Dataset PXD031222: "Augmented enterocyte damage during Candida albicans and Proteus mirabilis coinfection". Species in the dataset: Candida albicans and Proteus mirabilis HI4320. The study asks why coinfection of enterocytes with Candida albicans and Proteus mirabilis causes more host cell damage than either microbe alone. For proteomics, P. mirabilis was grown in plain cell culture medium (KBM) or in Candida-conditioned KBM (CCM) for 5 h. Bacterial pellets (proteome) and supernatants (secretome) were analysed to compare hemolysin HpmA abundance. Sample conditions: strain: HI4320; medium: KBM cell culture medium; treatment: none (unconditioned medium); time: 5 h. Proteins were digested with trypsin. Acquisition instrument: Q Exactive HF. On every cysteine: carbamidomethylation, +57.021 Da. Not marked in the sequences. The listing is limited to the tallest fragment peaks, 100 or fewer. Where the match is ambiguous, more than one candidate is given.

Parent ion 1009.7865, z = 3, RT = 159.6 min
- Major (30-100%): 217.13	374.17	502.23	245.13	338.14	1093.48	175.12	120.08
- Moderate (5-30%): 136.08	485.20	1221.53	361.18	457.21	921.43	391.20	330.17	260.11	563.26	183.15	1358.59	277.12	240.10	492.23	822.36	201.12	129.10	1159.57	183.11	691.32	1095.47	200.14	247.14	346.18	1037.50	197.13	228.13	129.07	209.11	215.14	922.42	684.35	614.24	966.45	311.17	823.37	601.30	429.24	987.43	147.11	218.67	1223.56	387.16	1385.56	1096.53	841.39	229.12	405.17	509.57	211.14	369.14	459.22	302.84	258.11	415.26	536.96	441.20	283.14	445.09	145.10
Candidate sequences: {"(pyro)-QEPFEQVTIDIEEQHQGDVMQAMGER": "99%"}
Modifications: cyclisation to pyroglutamate on the N-terminus; Chemical formula: C127H195N35O47S2; Theoretical neutral mass: 3026.3386 Da; Mass error: -0.3 ppm; Bonds covered: 13 of 25; From protein: Large ribosomal subunit assembly factor BipA (typA, B4EZC1); Taxon: Proteus mirabilis; Neutral mass: 3026.338 Da; Residues whose order the peaks leave open: Q1-P3, Q6-Q14, G17-D18, G24-E25
Identified fragments: [(175.12, "y1"), (361.18, "y3"), (492.23, "y4"), (563.26, "y5"), (691.32, "y6"), (822.36, "y7"), (921.43, "y8"), (1093.48, "y10"), (1221.53, "y11"), (1358.59, "y12"), (338.14, "b3"), (485.20, "b4"), (614.24, "b5"), (823.37, "b7-H2O"), (1037.50, "b9-H2O"), (987.43, "b17-H2O²⁺"), (457.21, "a4"), (260.11, "int. AMG"), (330.17, "int. TID"), (374.17, "int. EPF"), (429.24, "int. VTID"), (502.23, "int. PFEQ"), (601.30, "int. PFEQV"), (120.08, "immonium F")]